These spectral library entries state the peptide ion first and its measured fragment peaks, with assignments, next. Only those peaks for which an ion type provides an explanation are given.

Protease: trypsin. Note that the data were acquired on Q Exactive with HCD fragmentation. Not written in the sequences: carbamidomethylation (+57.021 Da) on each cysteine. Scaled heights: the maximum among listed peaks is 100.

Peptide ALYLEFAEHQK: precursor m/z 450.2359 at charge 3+
102.055	4	imm. E
110.071	10	imm. H
120.081	12	imm. F
129.102	9	y1-H2O
130.086	4	y1-NH3
136.076	100	imm. Y
147.113	6	y1
157.133	78	a2
185.128	17	b2
215.139	11	internal LE-CO
243.134	9	internal LE
249.098	2	internal EH-H2O
249.124	2	internal EF-CO
249.160	57	internal LY-CO
257.160	4	y2-H2O
258.145	5	y2-NH3
266.125	5	internal HQ
267.109	2	internal EH
275.171	6	y2
277.118	1	internal EF
277.154	20	internal LY
338.147	2	internal AEH
348.191	2	b3
380.193	4	y6^2
395.166	2	internal EHQ
406.197	4	internal YLE
412.230	10	y3
435.709	6	y7-H2O^2
444.715	1	y7^2
466.201	2	internal AEHQ
485.214	2	internal FAEH
501.257	3	y8^2
523.262	2	y4-H2O
541.271	5	y4
582.786	2	y9^2
612.310	10	y5
759.378	17	y6
870.410	5	y7-H2O
888.420	20	y7
1001.506	5	y8
Confidence in the match: 99%

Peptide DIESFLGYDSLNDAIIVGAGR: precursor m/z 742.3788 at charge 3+
175.119	31	y1
201.123	86	a2
228.134	11	internal VGA
229.118	45	b2
232.140	10	y2
301.114	11	internal NDA
358.160	18	b3
360.198	84	y4
427.181	20	b4-H2O
459.267	71	y5
572.351	100	y6
574.251	21	b5-H2O
685.433	39	y7
756.476	20	y8
871.500	12	y9
985.544	26	y10
Confidence in the match: 90%